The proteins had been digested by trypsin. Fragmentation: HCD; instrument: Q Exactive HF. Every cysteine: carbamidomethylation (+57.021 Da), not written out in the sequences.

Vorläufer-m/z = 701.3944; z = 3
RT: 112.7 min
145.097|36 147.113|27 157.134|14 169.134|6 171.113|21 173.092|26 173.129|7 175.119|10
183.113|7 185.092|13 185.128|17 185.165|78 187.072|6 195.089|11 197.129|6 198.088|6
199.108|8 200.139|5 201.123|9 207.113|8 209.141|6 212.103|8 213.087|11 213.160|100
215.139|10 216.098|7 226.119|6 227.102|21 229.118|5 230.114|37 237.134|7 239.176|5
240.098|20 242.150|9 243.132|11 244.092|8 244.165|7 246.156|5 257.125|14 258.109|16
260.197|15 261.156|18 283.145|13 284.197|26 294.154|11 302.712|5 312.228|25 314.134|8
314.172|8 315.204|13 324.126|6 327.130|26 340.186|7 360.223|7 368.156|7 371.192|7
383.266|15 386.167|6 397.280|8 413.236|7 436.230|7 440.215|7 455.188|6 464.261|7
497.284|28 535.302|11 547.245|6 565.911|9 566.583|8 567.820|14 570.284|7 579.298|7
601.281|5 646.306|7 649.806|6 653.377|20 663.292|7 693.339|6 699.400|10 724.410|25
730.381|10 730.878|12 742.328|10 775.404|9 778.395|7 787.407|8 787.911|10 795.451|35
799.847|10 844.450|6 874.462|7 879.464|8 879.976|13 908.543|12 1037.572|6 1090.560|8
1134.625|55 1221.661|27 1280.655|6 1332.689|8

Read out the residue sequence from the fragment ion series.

Taking the precursor at m/z 701.3944 with its charge of 3+, we get a neutral mass of 2101.161 Da.

y fragments, read from the C-terminus, starting with one water and one proton (19.018):
y1 147.113: +128.095 = K
y2 261.156: +114.043 = N
y3 360.223: +99.067 = V
y4 497.284: +137.061 = H
y ion 653.377: +156.093 = tentatively R, or G + V, order unknown
y ion 724.410: +71.033 = A
y ion 795.451: +71.041 = A
y ion 908.543: +113.092 = L/I
y ion 1037.572: +129.029 = E
y ion 1134.625: +97.053 = P
y ion 1221.661: +87.036 = S
From the end of the y ladder to the whole peptide (MH+): 880.51 = residues left unassigned

The b ions, taken from the N-terminus, build up from a proton (1.007):
b2 213.160: +212.153 = tentatively L/I + V, order unknown
b3 312.228: +99.068 = V
b4 383.266: +71.038 = A

Across the two ladders, b 383.266 to the complement of y 1221.661: 498.25 = residues left unassigned

So far the sequence reads [212.153 Da]VA[498.25 Da]SPELAA[156.093 Da]HVNK, with masses in place of the unread parts. Each L may be isoleucine.

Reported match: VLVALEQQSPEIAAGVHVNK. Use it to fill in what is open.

212.153: VL, 212.152 by calculation
498.25: LEQQ, 498.244 by calculation
156.093: GV, 156.090 by calculation
Total: 2101.153 Da calculated, 2101.161 Da from the precursor.

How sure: high, 99%
Matched peaks: 147.113 y_1; 261.156 y_2; 360.223 y_3; 497.284 y_4; 653.377 y_6; 724.410 y_7; 795.451 y_8; 908.543 y_9; 1037.572 y_10; 1134.625 y_11; 567.820 y_11 2+; 1221.661 y_12; 213.160 b_2; 312.228 b_3; 383.266 b_4; 1332.689 y_13-NH3; 730.381 y_14-H2O 2+; 730.878 y_14-NH3 2+; 185.165 a_2; 284.197 internal LVA; 294.154 internal GVH; 314.134 internal SPE; 314.172 internal ALE; 340.186 internal PEI; 368.156 internal EQQ-H2O; 371.192 internal LEQ; 386.167 internal EQQ; 397.280 internal LVAL